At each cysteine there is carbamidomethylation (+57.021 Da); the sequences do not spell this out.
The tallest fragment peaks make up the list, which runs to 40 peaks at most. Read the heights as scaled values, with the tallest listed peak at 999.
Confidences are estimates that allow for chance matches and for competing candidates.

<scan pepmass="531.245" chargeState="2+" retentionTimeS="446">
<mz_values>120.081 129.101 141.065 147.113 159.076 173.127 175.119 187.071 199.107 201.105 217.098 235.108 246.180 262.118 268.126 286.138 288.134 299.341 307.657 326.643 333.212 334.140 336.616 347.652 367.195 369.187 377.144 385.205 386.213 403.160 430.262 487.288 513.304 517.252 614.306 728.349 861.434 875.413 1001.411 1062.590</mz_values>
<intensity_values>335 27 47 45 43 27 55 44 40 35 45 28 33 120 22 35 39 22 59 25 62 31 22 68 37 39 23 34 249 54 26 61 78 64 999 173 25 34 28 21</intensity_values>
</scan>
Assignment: ADFNPMPNR (confidence 99%)
Modified residues: none | Calculated mass: 1060.4760 Da | Observed mass: 1060.475 Da | Stretches of unproven order: A1-D2, P7-N8
Peak annotations: 175.119 (y1); 386.213 (y3); 517.252 (y4); 614.306 (y5); 307.657 (y5²⁺); 728.349 (y6); 875.413 (y7); 187.071 (b2); 334.140 (b3); 369.187 (y3-NH3); 159.076 (a2); 262.118 (int(FN)); 377.144 (int(DFN)); 120.081 (imm. F)

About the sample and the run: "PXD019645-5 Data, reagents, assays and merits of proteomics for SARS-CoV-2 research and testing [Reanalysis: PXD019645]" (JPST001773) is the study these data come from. The proteins had been digested by trypsin. Instrument: Orbitrap Fusion Lumos.